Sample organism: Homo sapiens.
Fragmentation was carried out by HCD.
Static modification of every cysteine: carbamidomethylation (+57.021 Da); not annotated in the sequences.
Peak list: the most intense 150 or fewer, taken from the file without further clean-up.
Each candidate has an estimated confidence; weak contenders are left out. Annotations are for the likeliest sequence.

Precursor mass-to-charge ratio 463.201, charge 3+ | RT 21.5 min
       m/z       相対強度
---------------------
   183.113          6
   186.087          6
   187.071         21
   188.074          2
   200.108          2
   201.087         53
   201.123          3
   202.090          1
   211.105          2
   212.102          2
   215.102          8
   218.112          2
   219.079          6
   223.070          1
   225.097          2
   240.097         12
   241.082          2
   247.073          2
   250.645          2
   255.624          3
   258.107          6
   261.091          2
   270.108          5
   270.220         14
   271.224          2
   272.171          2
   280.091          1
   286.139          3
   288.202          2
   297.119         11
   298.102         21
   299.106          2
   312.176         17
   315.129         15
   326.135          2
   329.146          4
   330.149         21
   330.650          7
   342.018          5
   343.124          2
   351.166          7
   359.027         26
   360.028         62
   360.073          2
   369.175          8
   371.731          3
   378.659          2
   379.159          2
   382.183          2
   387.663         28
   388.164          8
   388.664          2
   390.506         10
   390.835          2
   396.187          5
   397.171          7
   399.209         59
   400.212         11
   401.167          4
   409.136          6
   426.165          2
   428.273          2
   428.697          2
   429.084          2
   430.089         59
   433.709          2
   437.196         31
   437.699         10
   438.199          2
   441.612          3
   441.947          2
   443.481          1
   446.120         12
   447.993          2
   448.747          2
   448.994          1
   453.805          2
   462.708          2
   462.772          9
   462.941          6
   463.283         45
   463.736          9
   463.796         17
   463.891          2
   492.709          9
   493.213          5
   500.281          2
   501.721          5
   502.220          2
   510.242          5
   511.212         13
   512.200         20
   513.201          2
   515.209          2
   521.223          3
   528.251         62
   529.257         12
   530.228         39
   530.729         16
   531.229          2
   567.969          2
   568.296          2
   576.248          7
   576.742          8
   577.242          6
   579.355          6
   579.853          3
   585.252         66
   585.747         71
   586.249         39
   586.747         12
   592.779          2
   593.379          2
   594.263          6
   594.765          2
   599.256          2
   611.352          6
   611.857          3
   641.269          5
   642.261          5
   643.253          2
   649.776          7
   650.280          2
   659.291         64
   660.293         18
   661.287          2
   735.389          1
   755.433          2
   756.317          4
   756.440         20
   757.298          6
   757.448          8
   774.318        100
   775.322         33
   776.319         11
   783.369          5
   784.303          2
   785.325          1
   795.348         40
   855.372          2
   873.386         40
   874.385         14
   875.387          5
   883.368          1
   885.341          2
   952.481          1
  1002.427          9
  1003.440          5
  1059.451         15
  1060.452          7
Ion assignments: {"774.32": "y6", "585.75": "y10-17^2", "585.25": "y10-18^2", "659.29": "y5", "528.25": "y4", "399.21": "y3", "201.09": "b2", "873.39": "y7", "530.23": "y9^2", "586.25": "y10-17^2 13C", "775.32": "y6 13C", "437.20": "y7^2", "387.66": "y6^2", "330.15": "y5^2", "187.07": "internal GE", "660.29": "y5 13C", "312.18": "y2", "530.73": "y9^2 13C", "1059.45": "y9", "315.13": "internal EQG", "874.39": "y7 13C", "529.26": "y4 13C", "240.10": "internal EQ-18", "586.75": "y10-17^2 13C2", "776.32": "y6 13C2", "400.21": "y3 13C", "297.12": "internal EQG-18", "437.70": "y7^2 13C", "1002.43": "y8", "492.71": "y8-18^2", "388.16": "y6^2 13C", "215.10": "internal VD", "1060.45": "y9 13C", "649.78": "y11-18^2", "330.65": "y5^2 13C", "757.30": "y6-17", "219.08": "internal DM-28", "186.09": "internal QG", "258.11": "internal EQ", "594.26": "y10^2", "510.24": "y4-18", "875.39": "y7 13C2", "501.72": "y8^2", "493.21": "y8-18^2 13C", "642.26": "y5-17", "329.15": "b3", "401.17": "internal GEVD", "521.22": "y9-18^2", "255.62": "y4-18^2", "286.14": "internal GEV", "200.11": "y3^2", "531.23": "y9^2 13C2", "650.28": "y11-18^2 13C", "378.66": "y6-18^2", "247.07": "internal DM", "379.16": "y6-18^2 13C", "594.77": "y10^2 13C", "515.21": "b5", "261.09": "internal ME", "438.20": "y7^2 13C2", "502.22": "y8^2 13C", "855.37": "y7-18", "188.07": "internal GE 13C", "388.66": "y6^2 13C2", "382.18": "y3-17", "225.10": "internal SH", "202.09": "b2 13C"}
Possible sequences:
1. AEQGEVDMESHR, probability 0.99
Modified residues: none | Elemental formula: C54H86N18O23S | Calculated monoisotopic mass: 1386.5834 Da | Bonds covered: 9 of 11 | From protein: CD99 antigen (CD99, P14209) | Protein positions: 159-170 | Order taken from the database: A1-E2, H11-R12